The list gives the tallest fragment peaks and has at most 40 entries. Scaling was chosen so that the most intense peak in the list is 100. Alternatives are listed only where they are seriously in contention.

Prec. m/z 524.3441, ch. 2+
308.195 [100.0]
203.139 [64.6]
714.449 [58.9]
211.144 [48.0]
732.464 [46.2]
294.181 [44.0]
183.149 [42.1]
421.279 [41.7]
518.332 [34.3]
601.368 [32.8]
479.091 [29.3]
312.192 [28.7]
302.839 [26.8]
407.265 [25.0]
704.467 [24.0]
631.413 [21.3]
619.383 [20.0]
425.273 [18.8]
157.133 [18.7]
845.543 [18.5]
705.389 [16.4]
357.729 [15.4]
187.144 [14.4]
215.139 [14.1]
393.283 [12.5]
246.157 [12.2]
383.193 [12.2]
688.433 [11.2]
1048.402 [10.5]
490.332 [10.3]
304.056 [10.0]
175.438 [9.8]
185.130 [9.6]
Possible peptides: {"LPPLPLTLAL": 0.99}
Mods: none
Chemical formula: C52H90N10O12
Matched intensity: 73%
Bond coverage: 7 of 9
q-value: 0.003
Protein: Mitochondrial import receptor subunit TOM40 homolog (TOMM40, O96008)
Position in protein: 332-341
Organism: Homo sapiens
Precursor neutral mass: 1046.674 Da
Peptide ends: one end was not made by the enzyme
Order not shown by the fragments: L1-P2, A9-L10
Labelled peaks: 183.149 = a2, 185.130 = y2-18, 187.144 = int. LT-28, 203.139 = y2, 211.144 = b2, 215.139 = int. LT, 294.181 = int. PLT-18, 308.195 = b3, 312.192 = int. PLT, 393.283 = a4, 421.279 = b4, 425.273 = int. LPLT, 518.332 = b5, 619.383 = int. PPLPLT, 631.413 = b6, 704.467 = a7, 714.449 = b7-18, 732.464 = b7, 845.543 = b8

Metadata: Organism of origin: Homo sapiens. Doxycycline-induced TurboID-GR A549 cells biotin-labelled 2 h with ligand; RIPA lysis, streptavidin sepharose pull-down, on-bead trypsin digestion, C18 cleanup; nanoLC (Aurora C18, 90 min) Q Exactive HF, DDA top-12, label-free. Recorded for this sample: strain: A549; material: cells; extract: streptavidin pull-down of biotinylated proteins. Protease used: trypsin. The instrument was Q Exactive HF, and the fragmentation method was HCD.